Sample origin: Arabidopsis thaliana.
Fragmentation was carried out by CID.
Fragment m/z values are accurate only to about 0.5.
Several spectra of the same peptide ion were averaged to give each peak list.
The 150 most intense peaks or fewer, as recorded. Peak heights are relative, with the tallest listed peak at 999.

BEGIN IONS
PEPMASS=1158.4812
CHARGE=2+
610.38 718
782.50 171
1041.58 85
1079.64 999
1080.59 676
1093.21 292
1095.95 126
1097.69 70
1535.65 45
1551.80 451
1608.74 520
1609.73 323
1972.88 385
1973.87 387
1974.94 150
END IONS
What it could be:
1. Q[Gln->pyro-Glu]NLRDGEVS[Phospho]DVEEDEYEAK[Dimethyl] - 75%
2. Q[Gln->pyro-Glu]NLRDGEVSDVEEDEY[Phospho]EAK[Dimethyl] - 15%
The doubt is over which residue is modified.
Source protein: Eukaryotic translation initiation factor 3 subunit B (TIF3B1, Q9C5Z1)
Position in protein: 676-694
Organism: Arabidopsis thaliana
Peak identities, taking the likeliest candidate: y6 782.50, b5 610.38, y14-98 1608.74, b10-98 1079.64, b17-98 1972.88, y13-98 or b14-98 1551.80, b10-98 isotope 1080.59, y14-98 isotope 1609.73, b17-98 isotope 1973.87